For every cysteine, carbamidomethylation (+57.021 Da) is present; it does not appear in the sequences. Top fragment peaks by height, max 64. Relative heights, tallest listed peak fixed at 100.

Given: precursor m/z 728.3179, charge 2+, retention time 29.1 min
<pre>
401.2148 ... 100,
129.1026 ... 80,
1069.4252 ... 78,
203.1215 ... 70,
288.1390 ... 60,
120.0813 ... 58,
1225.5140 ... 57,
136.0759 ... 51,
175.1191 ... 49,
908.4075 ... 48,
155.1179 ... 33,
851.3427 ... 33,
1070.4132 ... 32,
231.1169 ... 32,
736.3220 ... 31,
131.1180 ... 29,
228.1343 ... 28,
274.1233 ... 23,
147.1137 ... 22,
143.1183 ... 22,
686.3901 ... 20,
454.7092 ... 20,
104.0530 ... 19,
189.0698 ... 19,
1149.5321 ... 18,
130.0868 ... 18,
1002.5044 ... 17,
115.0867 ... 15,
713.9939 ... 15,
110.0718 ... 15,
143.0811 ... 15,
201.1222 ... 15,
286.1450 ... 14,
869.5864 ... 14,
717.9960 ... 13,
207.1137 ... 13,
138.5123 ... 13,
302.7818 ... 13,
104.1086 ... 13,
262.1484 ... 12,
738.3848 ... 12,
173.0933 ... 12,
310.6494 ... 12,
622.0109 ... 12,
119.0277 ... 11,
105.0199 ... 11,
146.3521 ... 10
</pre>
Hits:
#1 VMGVSMDYGDPER | secure
Mods: none
Matched intensity: 45%
Backbone bonds with an ion: 7 of 12
Neutral mass: 1454.621 Da
Annotated peaks:
| m/z | ion |
|---|---|
| 401.2148 | y3 |
| 1069.4252 | y9 |
| 203.1215 | a2 |
| 288.1390 | b3 |
| 1225.5140 | y11 |
| 136.0759 | Imm-Y |
| 175.1191 | y1 |
| 851.3427 | y7 |
| 231.1169 | b2 |
| 736.3220 | y6 |
| 104.0530 | Imm-M |
| 189.0698 | int. MG |

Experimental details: Species listed for the study: Anaerostipes caccae and Pseudoramibacter alactolyticus. Experimental condition: material: cells; time: mid-exponential phase. Proteins were digested with trypsin. The peptide ions were fragmented by HCD; the mass spectrometer was Q Exactive.